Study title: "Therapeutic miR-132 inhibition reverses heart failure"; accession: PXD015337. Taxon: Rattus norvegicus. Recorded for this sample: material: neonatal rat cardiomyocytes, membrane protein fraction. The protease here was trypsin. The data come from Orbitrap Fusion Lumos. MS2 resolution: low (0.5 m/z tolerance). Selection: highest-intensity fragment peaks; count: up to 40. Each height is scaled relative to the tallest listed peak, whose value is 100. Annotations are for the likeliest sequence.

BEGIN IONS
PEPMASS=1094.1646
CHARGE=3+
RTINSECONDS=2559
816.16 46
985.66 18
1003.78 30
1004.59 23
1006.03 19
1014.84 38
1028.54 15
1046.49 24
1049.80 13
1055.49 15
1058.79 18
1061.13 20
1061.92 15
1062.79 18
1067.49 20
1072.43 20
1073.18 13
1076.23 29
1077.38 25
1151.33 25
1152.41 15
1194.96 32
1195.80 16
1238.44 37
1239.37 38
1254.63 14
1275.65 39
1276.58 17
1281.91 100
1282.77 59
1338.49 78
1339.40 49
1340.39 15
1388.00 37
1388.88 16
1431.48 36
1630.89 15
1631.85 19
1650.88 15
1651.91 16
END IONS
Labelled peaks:
1275.65 y11
1630.89 y14
816.16 y14^2
1014.84 y17^2
1072.43 y18^2
1151.33 y20^2
1194.96 y21^2
1238.44 y22^2
1281.91 y23^2
1338.49 y24^2
1388.00 y25^2
1431.48 y26^2
1046.49 y29^3
1067.49 b12
1650.88 b17
1003.78 b20^2
1276.58 y11 isotope
1631.85 y14 isotope
1651.91 b17 isotope
Best match: SGSGMSVISSSSADQRLPEEPSSEDEQQVEK
Conf.: very likely
Also possible: n/a
PTMs: none | Formula: C131H214N38O58S | Calculated monoisotopic mass: 3279.4685 Da | Explained intensity: 58% | Cleavages seen: 13 of 30 | Taxon: Rattus norvegicus | Order taken from the database: S1-G2, S3-M5, Q15-L17, P18-E20, P21-K31